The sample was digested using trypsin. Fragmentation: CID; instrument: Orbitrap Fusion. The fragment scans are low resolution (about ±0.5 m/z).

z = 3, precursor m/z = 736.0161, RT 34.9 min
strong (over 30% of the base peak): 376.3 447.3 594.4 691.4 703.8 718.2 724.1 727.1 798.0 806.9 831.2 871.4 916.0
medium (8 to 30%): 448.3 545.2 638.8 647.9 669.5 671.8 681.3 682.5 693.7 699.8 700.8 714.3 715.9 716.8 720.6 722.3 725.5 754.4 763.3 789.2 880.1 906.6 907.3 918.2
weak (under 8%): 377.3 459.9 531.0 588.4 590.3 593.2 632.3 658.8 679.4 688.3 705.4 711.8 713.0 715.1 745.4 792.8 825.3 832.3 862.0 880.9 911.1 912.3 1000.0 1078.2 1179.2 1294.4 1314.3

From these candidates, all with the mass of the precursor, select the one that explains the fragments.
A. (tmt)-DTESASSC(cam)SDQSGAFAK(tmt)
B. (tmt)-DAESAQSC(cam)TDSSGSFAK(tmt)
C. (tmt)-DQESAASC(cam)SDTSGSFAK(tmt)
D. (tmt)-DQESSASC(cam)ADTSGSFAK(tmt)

Answer B: (tmt)-DAESAQSC(cam)TDSSGSFAK(tmt). Matched b and y ions per candidate: 7 for A, 15 for B, 10 for C and 6 for D.

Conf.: confident, 99%
Ion assignments: [(376.3, "y1"), (377.3, "y1+i"), (447.3, "y2"), (448.3, "y2+i"), (531.0, "b8-H2O(2+)"), (545.2, "b3"), (590.3, "b9(2+)"), (594.4, "y3"), (632.3, "b4"), (638.8, "b10-H2O(2+)"), (647.9, "b10(2+)"), (679.4, "y11-H2O(2+)"), (681.3, "y4"), (688.3, "y11(2+)"), (691.4, "b11(2+)"), (754.4, "b13-H2O(2+)"), (763.3, "b13(2+)"), (798.0, "b14-H2O(2+)"), (806.9, "b14(2+)"), (825.3, "y6"), (831.2, "y14(2+) or b6"), (871.4, "b15-H2O(2+)"), (916.0, "b16(2+)"), (1294.4, "b10")]